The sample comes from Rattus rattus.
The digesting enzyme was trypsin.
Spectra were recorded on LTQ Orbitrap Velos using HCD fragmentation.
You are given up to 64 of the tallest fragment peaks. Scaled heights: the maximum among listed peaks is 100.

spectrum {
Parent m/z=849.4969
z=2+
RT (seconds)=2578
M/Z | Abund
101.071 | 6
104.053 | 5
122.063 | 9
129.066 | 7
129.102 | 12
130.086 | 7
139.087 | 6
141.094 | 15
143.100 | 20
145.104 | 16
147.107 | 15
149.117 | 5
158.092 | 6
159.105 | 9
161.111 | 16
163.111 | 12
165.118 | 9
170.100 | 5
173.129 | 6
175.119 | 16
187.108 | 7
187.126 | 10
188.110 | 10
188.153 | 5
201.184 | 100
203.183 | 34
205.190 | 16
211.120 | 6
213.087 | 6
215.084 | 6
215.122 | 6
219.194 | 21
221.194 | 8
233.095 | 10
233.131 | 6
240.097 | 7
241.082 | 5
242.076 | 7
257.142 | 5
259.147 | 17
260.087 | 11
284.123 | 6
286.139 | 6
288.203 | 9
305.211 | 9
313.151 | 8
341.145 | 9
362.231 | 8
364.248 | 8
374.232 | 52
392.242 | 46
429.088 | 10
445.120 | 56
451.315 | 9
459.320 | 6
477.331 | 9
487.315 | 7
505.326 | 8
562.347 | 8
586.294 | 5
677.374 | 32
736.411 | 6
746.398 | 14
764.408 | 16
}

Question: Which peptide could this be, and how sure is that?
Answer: (+304.21)-SIGDSVVIGDK(+304.21) (near certain, 99%)

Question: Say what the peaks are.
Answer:
m/z 305.21: tag ion
m/z 364.25: a1+
m/z 392.24: b1+
m/z 451.32: y1+
m/z 477.33: a2+
m/z 487.32: b2-H2O+
m/z 505.33: b2+
m/z 562.35: b3+
m/z 677.37: b4+
m/z 736.41: a5+
m/z 746.40: b5-H2O+
m/z 764.41: b5+

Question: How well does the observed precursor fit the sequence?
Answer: Calculated m/z 849.4983 implies an error of -1.7 ppm.